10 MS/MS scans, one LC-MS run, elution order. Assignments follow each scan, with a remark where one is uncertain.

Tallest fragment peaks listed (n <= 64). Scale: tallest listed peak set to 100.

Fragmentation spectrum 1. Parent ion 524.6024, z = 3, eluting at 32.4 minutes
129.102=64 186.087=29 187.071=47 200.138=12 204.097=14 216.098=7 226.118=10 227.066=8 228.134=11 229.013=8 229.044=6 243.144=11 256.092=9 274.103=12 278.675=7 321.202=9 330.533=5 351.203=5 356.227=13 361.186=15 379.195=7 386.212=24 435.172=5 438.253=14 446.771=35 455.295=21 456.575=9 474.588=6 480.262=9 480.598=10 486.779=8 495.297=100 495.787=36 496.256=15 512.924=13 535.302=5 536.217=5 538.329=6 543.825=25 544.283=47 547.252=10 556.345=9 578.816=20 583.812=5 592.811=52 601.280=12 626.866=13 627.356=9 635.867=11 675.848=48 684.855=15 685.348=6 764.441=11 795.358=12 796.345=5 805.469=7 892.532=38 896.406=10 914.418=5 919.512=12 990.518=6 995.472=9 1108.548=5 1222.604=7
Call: KNIVTPRT(+79.97)PPPSQG [medium]; else KNIVT(+79.97)PRTPPPSQG [very low]
The doubt is over which residue is modified.
Organism: Homo sapiens; Neutral mass: 1570.785 Da
Peak identities, taking the likeliest candidate:
129.102=64 [?] 186.087=29 [y2-H2O] 187.071=47 [y2-NH3] 200.138=12 [internal NI-CO] 204.097=14 [y2] 216.098=7 [internal SQ] 226.118=10 [b2-NH3] 227.066=8 [?] 228.134=11 [internal NI] 229.013=8 [?] 229.044=6 [?] 243.144=11 [b2] 256.092=9 [?] 274.103=12 [y3-NH3] 278.675=7 [b5^2+] 321.202=9 [?] 330.533=5 [?] 351.203=5 [?] 356.227=13 [b3] 361.186=15 [?] 379.195=7 [internal PPPS] 386.212=24 [?] 435.172=5 [internal PRT(+79.97)] 438.253=14 [?] 446.771=35 [b8-H3PO4^2+] 455.295=21 [b4] 456.575=9 [?] 474.588=6 [?] 480.262=9 [?] 480.598=10 [?] 486.779=8 [?] 495.297=100 [b9-H3PO4^2+] 495.787=36 [?] 496.256=15 [?] 512.924=13 [?] 535.302=5 [?] 536.217=5 [internal TPRT(+79.97)] 538.329=6 [b5-H2O] 543.825=25 [b10-H3PO4^2+] 544.283=47 [b9^2+] 547.252=10 [?] 556.345=9 [b5] 578.816=20 [?] 583.812=5 [b10-H2O^2+] 592.811=52 [b10^2+] 601.280=12 [?] 626.866=13 [?] 627.356=9 [?] 635.867=11 [b12-H3PO4^2+] 675.848=48 [b12-H2O^2+] 684.855=15 [b12^2+] 685.348=6 [?] 764.441=11 [?] 795.358=12 [?] 796.345=5 [?] 805.469=7 [?] 892.532=38 [b8-H3PO4] 896.406=10 [?] 914.418=5 [?] 919.512=12 [?] 990.518=6 [b8] 995.472=9 [?] 1108.548=5 [?] 1222.604=7 [?]

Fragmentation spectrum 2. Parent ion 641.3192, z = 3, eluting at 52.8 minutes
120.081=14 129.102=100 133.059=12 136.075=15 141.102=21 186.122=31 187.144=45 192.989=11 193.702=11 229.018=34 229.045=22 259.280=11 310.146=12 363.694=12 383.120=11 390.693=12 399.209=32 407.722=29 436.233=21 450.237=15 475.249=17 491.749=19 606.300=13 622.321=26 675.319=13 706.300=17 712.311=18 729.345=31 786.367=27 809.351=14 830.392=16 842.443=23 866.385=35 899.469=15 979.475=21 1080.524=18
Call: KNKDDQITLDEFK(+57.02)EAA [very low]; else KNKDDQITLDEFKE(+57.02)AA [very low]
The doubt is over which residue is modified.
Neutral mass: 1920.936 Da
Peak identities, taking the likeliest candidate:
120.081=14 [imm(F)] 129.102=100 [?] 133.059=12 [?] 136.075=15 [?] 141.102=21 [?] 186.122=31 [b3^2+] 187.144=45 [?] 192.989=11 [?] 193.702=11 [?] 229.018=34 [?] 229.045=22 [?] 259.280=11 [?] 310.146=12 [?] 363.694=12 [?] 383.120=11 [?] 390.693=12 [?] 399.209=32 [?] 407.722=29 [?] 436.233=21 [?] 450.237=15 [?] 475.249=17 [y4] 491.749=19 [?] 606.300=13 [?] 622.321=26 [y5] 675.319=13 [?] 706.300=17 [?] 712.311=18 [?] 729.345=31 [b6] 786.367=27 [?] 809.351=14 [?] 830.392=16 [?] 842.443=23 [b7] 866.385=35 [y7] 899.469=15 [?] 979.475=21 [y8] 1080.524=18 [y9]

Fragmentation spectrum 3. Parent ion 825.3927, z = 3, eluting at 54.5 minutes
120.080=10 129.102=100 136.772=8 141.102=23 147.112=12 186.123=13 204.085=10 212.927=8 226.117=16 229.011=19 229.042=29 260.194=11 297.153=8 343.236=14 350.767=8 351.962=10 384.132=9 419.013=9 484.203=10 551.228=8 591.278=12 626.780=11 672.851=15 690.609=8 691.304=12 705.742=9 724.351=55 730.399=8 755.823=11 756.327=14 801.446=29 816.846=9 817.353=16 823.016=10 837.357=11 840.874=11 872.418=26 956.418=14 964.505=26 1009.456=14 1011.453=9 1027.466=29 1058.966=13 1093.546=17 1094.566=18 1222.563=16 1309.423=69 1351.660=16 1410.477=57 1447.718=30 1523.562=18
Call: KFC(+57.02)DYGK(+57.02)APGAEEYAQQDVLK [low]; else (+57.02)-KFC(+57.02)DYGKAPGAEEYAQQDVLK [very low]; else K(+57.02)FC(+57.02)DYGKAPGAEEYAQQDVLK [very low]
The doubt is over which residue is modified.
Neutral mass: 2473.156 Da
Peak identities, taking the likeliest candidate:
120.080=10 [imm(F)] 129.102=100 [y1-H2O] 136.772=8 [?] 141.102=23 [?] 147.112=12 [y1] 186.123=13 [?] 204.085=10 [?] 212.927=8 [?] 226.117=16 [internal APG] 229.011=19 [?] 229.042=29 [?] 260.194=11 [y2] 297.153=8 [internal APGA] 343.236=14 [?] 350.767=8 [?] 351.962=10 [?] 384.132=9 [?] 419.013=9 [?] 484.203=10 [internal PGAEE] 551.228=8 [b4] 591.278=12 [b10^2+] 626.780=11 [b11^2+] 672.851=15 [?] 690.609=8 [?] 691.304=12 [b12^2+] 705.742=9 [?] 724.351=55 [y13^2+] 730.399=8 [y6] 755.823=11 [b13^2+] 756.327=14 [b13^2+ 13C] 801.446=29 [y7] 816.846=9 [?] 817.353=16 [?] 823.016=10 [?] 837.357=11 [b14^2+] 840.874=11 [?] 872.418=26 [y16-NH3^2+] 956.418=14 [b7] 964.505=26 [y8] 1009.456=14 [b8-H2O] 1011.453=9 [y18-NH3^2+] 1027.466=29 [b8] 1058.966=13 [?] 1093.546=17 [y9] 1094.566=18 [?] 1222.563=16 [y10] 1309.423=69 [?] 1351.660=16 [?] 1410.477=57 [?] 1447.718=30 [y13] 1523.562=18 [?]

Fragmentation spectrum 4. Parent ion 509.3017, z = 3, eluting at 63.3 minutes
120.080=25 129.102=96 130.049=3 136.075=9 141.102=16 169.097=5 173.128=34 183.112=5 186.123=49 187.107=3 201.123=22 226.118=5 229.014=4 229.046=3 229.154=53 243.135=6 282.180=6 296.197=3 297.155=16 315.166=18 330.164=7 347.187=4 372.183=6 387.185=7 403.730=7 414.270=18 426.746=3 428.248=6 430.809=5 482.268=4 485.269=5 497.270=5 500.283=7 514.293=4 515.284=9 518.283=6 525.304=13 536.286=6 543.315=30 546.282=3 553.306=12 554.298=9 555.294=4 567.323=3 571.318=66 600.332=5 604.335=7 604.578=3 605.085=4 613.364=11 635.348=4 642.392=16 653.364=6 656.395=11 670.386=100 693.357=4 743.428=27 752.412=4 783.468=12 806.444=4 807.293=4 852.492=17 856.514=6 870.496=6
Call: (+57.02)-KLGGSAVISLEGKPL [medium]; else K(+57.02)LGGSAVISLEGKPL [very low]
The doubt is over which residue is modified.
Organism: Homo sapiens; Neutral mass: 1524.883 Da
Peak identities, taking the likeliest candidate:
120.080=25 [?] 129.102=96 [?] 130.049=3 [?] 136.075=9 [?] 141.102=16 [b2-H2O^2+] 169.097=5 [?] 173.128=34 [internal IS-CO] 183.112=5 [internal IS-H2O] 186.123=49 [b1] 187.107=3 [?] 201.123=22 [internal IS] 226.118=5 [?] 229.014=4 [?] 229.046=3 [?] 229.154=53 [y2] 243.135=6 [internal LE] 282.180=6 [b2-NH3] 296.197=3 [?] 297.155=16 [internal EGK-H2O] 315.166=18 [internal EGK] 330.164=7 [internal SLE] 347.187=4 [?] 372.183=6 [?] 387.185=7 [internal SLEG] 403.730=7 [?] 414.270=18 [y4] 426.746=3 [b9-H2O^2+] 428.248=6 [internal LEGK] 430.809=5 [?] 482.268=4 [b5-H2O] 485.269=5 [?] 497.270=5 [?] 500.283=7 [b5] 514.293=4 [?] 515.284=9 [?] 518.283=6 [?] 525.304=13 [y5-H2O] 536.286=6 [?] 543.315=30 [y5] 546.282=3 [?] 553.306=12 [b6-H2O] 554.298=9 [?] 555.294=4 [?] 567.323=3 [?] 571.318=66 [b6] 600.332=5 [?] 604.335=7 [?] 604.578=3 [?] 605.085=4 [?] 613.364=11 [?] 635.348=4 [?] 642.392=16 [a7] 653.364=6 [b7-NH3] 656.395=11 [y6] 670.386=100 [b7] 693.357=4 [?] 743.428=27 [y7] 752.412=4 [?] 783.468=12 [b8] 806.444=4 [?] 807.293=4 [?] 852.492=17 [b9-H2O] 856.514=6 [y8] 870.496=6 [b9]

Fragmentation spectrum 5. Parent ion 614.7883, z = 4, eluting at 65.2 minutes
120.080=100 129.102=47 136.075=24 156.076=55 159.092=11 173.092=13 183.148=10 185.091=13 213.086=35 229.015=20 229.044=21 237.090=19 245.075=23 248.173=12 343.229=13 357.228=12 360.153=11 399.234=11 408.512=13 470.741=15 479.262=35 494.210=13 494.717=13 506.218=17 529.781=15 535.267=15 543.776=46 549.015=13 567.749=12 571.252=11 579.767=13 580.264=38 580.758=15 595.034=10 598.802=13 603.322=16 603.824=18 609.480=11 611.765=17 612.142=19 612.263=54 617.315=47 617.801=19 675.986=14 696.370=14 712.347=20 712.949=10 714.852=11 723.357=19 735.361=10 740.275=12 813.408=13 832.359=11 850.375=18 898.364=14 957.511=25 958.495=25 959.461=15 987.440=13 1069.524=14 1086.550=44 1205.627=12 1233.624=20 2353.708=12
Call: KLRFPAEDEFPDLSAHN(+0.98)NHM(+15.99)A [low]; else KLRFPAEDEFPDLSAHNN(+0.98)HM(+15.99)A [low]
The doubt is over which residue is modified.
Organism: Homo sapiens; Neutral mass: 2455.124 Da
Peak identities, taking the likeliest candidate:
120.080=100 [imm(F)] 129.102=47 [?] 136.075=24 [?] 156.076=55 [?] 159.092=11 [?] 173.092=13 [y2-CH4SO] 183.148=10 [?] 185.091=13 [internal PD-CO] 213.086=35 [internal PD] 229.015=20 [?] 229.044=21 [?] 237.090=19 [y2] 245.075=23 [internal ED] 248.173=12 [?] 343.229=13 [?] 357.228=12 [b6^2+] 360.153=11 [internal FPD] 399.234=11 [?] 408.512=13 [y11^3+] 470.741=15 [b8-NH3^2+] 479.262=35 [b8^2+] 494.210=13 [?] 494.717=13 [?] 506.218=17 [y9^2+] 529.781=15 [?] 535.267=15 [b9-NH3^2+] 543.776=46 [b9^2+] 549.015=13 [?] 567.749=12 [?] 571.252=11 [?] 579.767=13 [?] 580.264=38 [?] 580.758=15 [?] 595.034=10 [?] 598.802=13 [?] 603.322=16 [?] 603.824=18 [?] 609.480=11 [?] 611.765=17 [?] 612.142=19 [?] 612.263=54 [y11^2+] 617.315=47 [b10^2+] 617.801=19 [?] 675.986=14 [?] 696.370=14 [?] 712.347=20 [?] 712.949=10 [?] 714.852=11 [b12-NH3^2+] 723.357=19 [b12^2+] 735.361=10 [?] 740.275=12 [y6] 813.408=13 [?] 832.359=11 [?] 850.375=18 [?] 898.364=14 [y8] 957.511=25 [b8] 958.495=25 [?] 959.461=15 [?] 987.440=13 [?] 1069.524=14 [b9-NH3] 1086.550=44 [b9] 1205.627=12 [a10] 1233.624=20 [b10] 2353.708=12 [?]

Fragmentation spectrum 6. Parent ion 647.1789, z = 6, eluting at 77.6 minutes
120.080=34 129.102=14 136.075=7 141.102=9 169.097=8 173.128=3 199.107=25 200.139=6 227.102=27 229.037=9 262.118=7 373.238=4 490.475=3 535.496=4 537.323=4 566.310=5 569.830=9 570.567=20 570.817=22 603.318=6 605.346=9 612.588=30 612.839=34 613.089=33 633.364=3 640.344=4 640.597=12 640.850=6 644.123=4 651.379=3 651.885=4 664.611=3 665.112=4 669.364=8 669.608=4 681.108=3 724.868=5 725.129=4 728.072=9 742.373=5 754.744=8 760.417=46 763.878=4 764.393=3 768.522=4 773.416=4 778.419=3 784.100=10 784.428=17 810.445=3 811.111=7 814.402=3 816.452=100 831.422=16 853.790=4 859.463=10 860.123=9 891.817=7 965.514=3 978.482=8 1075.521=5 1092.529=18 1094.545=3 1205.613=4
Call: KSQSLTN(+0.98)AFNLPEPAPPRPSLSQDEVKAETIRSLR [low]; else KSQ(+0.98)SLTNAFNLPEPAPPRPSLSQDEVKAETIRSLR [very low]
The doubt is over which residue is modified.
Neutral mass: 3877.030 Da
Peak identities, taking the likeliest candidate:
120.080=34 [imm(F)] 129.102=14 [?] 136.075=7 [?] 141.102=9 [internal PA-CO] 169.097=8 [internal PA] 173.128=3 [?] 199.107=25 [b2-NH3] 200.139=6 [internal KA] 227.102=27 [internal PE] 229.037=9 [?] 262.118=7 [internal FN] 373.238=4 [y6^2+] 490.475=3 [?] 535.496=4 [?] 537.323=4 [y9^2+] 566.310=5 [?] 569.830=9 [?] 570.567=20 [?] 570.817=22 [?] 603.318=6 [b11^2+] 605.346=9 [?] 612.588=30 [?] 612.839=34 [?] 613.089=33 [?] 633.364=3 [?] 640.344=4 [?] 640.597=12 [?] 640.850=6 [?] 644.123=4 [?] 651.379=3 [y11^2+] 651.885=4 [y11^2+ 13C] 664.611=3 [?] 665.112=4 [?] 669.364=8 [?] 669.608=4 [?] 681.108=3 [?] 724.868=5 [?] 725.129=4 [?] 728.072=9 [y19^3+] 742.373=5 [b7-H2O] 754.744=8 [?] 760.417=46 [y20^3+] 763.878=4 [?] 764.393=3 [?] 768.522=4 [?] 773.416=4 [?] 778.419=3 [?] 784.100=10 [y21^3+] 784.428=17 [y21^3+ 13C] 810.445=3 [?] 811.111=7 [?] 814.402=3 [b8-NH3] 816.452=100 [?] 831.422=16 [b8] 853.790=4 [?] 859.463=10 [y23^3+] 860.123=9 [?] 891.817=7 [y24^3+] 965.514=3 [?] 978.482=8 [b9] 1075.521=5 [b10-NH3] 1092.529=18 [b10] 1094.545=3 [?] 1205.613=4 [b11]

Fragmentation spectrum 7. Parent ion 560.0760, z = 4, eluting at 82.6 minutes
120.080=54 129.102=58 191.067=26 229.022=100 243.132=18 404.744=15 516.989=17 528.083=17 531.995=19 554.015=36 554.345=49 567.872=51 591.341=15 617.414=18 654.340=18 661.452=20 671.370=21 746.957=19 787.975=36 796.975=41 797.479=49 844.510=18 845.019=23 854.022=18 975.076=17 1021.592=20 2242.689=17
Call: KIKDRLPLAVVGSN(+0.98)TIIEVNG [medium]; else KIKDRLPLAVVGSNTIIEVN(+0.98)G [very low]
The doubt is over which residue is modified.
Organism: Homo sapiens; Neutral mass: 2236.275 Da
Peak identities, taking the likeliest candidate:
120.080=54 [?] 129.102=58 [?] 191.067=26 [?] 229.022=100 [?] 243.132=18 [?] 404.744=15 [?] 516.989=17 [?] 528.083=17 [?] 531.995=19 [b15^3+] 554.015=36 [?] 554.345=49 [?] 567.872=51 [b10^2+] 591.341=15 [?] 617.414=18 [b11^2+] 654.340=18 [?] 661.452=20 [?] 671.370=21 [?] 746.957=19 [b14^2+] 787.975=36 [?] 796.975=41 [?] 797.479=49 [b15^2+] 844.510=18 [?] 845.019=23 [b16-H2O^2+] 854.022=18 [b16^2+] 975.076=17 [b18^2+] 1021.592=20 [?] 2242.689=17 [?]

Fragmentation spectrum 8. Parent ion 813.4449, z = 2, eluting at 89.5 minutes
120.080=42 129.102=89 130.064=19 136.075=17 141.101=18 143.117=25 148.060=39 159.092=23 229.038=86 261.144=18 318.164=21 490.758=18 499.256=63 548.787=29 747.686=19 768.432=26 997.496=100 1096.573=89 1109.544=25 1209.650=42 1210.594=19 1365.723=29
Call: unknown
Neutral mass: 1624.875 Da

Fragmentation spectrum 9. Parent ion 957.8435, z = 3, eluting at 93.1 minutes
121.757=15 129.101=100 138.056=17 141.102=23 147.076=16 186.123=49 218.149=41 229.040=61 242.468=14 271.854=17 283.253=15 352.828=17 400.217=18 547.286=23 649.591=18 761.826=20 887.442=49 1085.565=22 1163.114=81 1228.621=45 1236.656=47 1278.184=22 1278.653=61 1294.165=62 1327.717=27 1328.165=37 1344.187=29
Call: (+57.02)-KVDFPQDQLTALTGRIQEAGTEVVKA [very low]; else K(+57.02)VDFPQDQLTALTGRIQEAGTEVVKA [very low]
The doubt is over which residue is modified.
Neutral mass: 2870.509 Da
Peak identities, taking the likeliest candidate:
121.757=15 [?] 129.101=100 [?] 138.056=17 [?] 141.102=23 [?] 147.076=16 [?] 186.123=49 [b1] 218.149=41 [y2] 229.040=61 [?] 242.468=14 [?] 271.854=17 [?] 283.253=15 [?] 352.828=17 [?] 400.217=18 [b3] 547.286=23 [b4] 649.591=18 [?] 761.826=20 [?] 887.442=49 [?] 1085.565=22 [?] 1163.114=81 [y22^2+] 1228.621=45 [b22^2+] 1236.656=47 [y23^2+] 1278.184=22 [?] 1278.653=61 [?] 1294.165=62 [y24^2+] 1327.717=27 [?] 1328.165=37 [?] 1344.187=29 [?]

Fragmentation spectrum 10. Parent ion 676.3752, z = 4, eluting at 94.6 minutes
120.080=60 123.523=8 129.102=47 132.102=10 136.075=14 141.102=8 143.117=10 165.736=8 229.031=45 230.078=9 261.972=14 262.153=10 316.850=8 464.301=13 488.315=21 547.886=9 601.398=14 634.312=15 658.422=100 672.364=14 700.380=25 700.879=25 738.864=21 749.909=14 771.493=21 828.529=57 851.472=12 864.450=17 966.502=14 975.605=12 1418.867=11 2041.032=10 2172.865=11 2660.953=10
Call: KTGVKGLTAVSNN(+0.98)AGVDNFGLGLLLRS [low]; else KTGVKGLTAVSN(+0.98)NAGVDNFGLGLLLRS [low]
The doubt is over which residue is modified.
Neutral mass: 2701.472 Da
Peak identities, taking the likeliest candidate:
120.080=60 [imm(F)] 123.523=8 [?] 129.102=47 [?] 132.102=10 [?] 136.075=14 [?] 141.102=8 [?] 143.117=10 [?] 165.736=8 [?] 229.031=45 [?] 230.078=9 [internal NN(+0.98)] 261.972=14 [?] 262.153=10 [y2] 316.850=8 [?] 464.301=13 [?] 488.315=21 [y4] 547.886=9 [?] 601.398=14 [y5] 634.312=15 [?] 658.422=100 [y6] 672.364=14 [y13-NH3^2+] 700.380=25 [b15^2+] 700.879=25 [b15^2+ 13C] 738.864=21 [?] 749.909=14 [b16^2+] 771.493=21 [?] 828.529=57 [y8] 851.472=12 [?] 864.450=17 [b18^2+] 966.502=14 [b20^2+] 975.605=12 [y9] 1418.867=11 [?] 2041.032=10 [?] 2172.865=11 [?] 2660.953=10 [?]

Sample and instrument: In terms of species, the sample is from Homo sapiens. Sarkosyl-insoluble pellets from frontal cortex of Alzheimer's disease brains were analysed by quantitative proteomics to measure amyloid-beta and tau peptides and their modifications. All runs are from AD brains; there is no control group. Protein cleavage by Lys-N. Acquisition: HCD on Orbitrap Eclipse.